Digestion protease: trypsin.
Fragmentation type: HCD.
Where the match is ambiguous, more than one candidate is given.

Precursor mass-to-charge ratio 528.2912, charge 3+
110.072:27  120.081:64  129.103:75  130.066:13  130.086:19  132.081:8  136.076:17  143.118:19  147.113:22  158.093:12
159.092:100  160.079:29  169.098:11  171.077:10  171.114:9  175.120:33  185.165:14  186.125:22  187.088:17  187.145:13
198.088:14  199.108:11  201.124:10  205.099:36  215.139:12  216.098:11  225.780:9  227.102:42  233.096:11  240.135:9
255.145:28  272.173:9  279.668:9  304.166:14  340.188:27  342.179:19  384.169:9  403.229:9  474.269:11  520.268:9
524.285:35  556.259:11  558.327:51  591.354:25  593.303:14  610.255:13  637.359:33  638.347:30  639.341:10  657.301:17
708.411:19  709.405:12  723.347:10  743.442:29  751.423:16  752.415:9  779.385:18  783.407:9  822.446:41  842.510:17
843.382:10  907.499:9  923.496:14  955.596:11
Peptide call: QSWPELVGKPAATAK
Confidence: firm, 99%
Close rivals: n/a
Modifications: none; Formula: C72H115N19O21; Calculated monoisotopic mass: 1581.8515 Da; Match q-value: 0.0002; Neutral mass: 1581.852 Da; Order taken from the database: Q1-S2, P4-E5, G8-K9, P10-A14
Matched peaks:
110.072:27[unknown]  120.081:64[unknown]  129.103:75[y_1-H2O]  130.066:13[unknown]  130.086:19[y_1-NH3]  132.081:8[unknown]  136.076:17[unknown]  143.118:19[unknown]  147.113:22[y_1]  158.093:12[unknown]
159.092:100[W immonium]  160.079:29[unknown]  169.098:11[unknown]  171.077:10[unknown]  171.114:9[unknown]  175.120:33[unknown]  185.165:14[unknown]  186.125:22[unknown]  187.088:17[unknown]  187.145:13[unknown]
198.088:14[b_2-H2O]  199.108:11[unknown]  201.124:10[y_2-NH3]  205.099:36[unknown]  215.139:12[unknown]  216.098:11[b_2]  225.780:9[unknown]  227.102:42[unknown]  233.096:11[unknown]  240.135:9[PAA internal]
255.145:28[unknown]  272.173:9[unknown]  279.668:9[y_6++]  304.166:14[unknown]  340.188:27[PEL internal]  342.179:19[unknown]  384.169:9[b_3-H2O]  403.229:9[unknown]  474.269:11[unknown]  520.268:9[unknown]
524.285:35[unknown]  556.259:11[unknown]  558.327:51[y_6]  591.354:25[y_12++]  593.303:14[unknown]  610.255:13[unknown]  637.359:33[unknown]  638.347:30[unknown]  639.341:10[unknown]  657.301:17[unknown]
708.411:19[unknown]  709.405:12[unknown]  723.347:10[b_6-H2O]  743.442:29[y_8]  751.423:16[unknown]  752.415:9[unknown]  779.385:18[unknown]  783.407:9[unknown]  822.446:41[unknown]  842.510:17[y_9]
843.382:10[unknown]  907.499:9[unknown]  923.496:14[unknown]  955.596:11[y_10]